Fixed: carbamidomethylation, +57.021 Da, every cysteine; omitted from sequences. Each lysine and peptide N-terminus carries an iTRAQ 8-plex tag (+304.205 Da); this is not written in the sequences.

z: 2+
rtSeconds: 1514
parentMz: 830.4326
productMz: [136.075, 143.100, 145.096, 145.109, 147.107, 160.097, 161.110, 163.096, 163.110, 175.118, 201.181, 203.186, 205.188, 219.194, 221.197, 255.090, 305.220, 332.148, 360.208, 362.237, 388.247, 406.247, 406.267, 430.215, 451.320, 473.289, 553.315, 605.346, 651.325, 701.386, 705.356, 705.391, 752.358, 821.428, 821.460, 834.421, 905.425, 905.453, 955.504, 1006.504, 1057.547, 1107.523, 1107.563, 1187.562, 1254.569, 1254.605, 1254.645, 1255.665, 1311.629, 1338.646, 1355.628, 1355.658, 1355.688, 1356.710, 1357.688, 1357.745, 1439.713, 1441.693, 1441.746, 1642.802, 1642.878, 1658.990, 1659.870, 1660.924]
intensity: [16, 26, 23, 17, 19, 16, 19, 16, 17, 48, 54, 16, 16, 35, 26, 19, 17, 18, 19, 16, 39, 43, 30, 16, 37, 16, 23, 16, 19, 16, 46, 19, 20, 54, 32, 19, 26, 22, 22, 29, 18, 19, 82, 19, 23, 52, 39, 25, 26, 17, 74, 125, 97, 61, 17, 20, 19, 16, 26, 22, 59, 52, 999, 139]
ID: TFTTAETMLNAR, probable
Formula: C64[13C]7H118N19[15N]O23S | Bond coverage: 9 of 11 | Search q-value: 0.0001 | Observed mass: 1658.851 Da
Interpreted peaks: y1 (175.12) | y3 (360.21) | b1 (406.27) | y4 (473.29) | parent-H2O^2+ (821.43) | y7 (834.42) | y8 (905.45) | b6 (955.50) | y9 (1006.50) | y10 (1107.56) | y11 (1254.61) | parent (1659.87)

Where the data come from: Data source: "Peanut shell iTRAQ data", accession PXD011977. Species of origin: Arachis hypogaea. Recorded for this sample: run type: fraction series; material: shell; extract: high-pH reversed-phase peptide fraction; itraq channels: mixed treatment conditions. Cleavage enzyme: trypsin. The peptides were measured on TripleTOF 5600.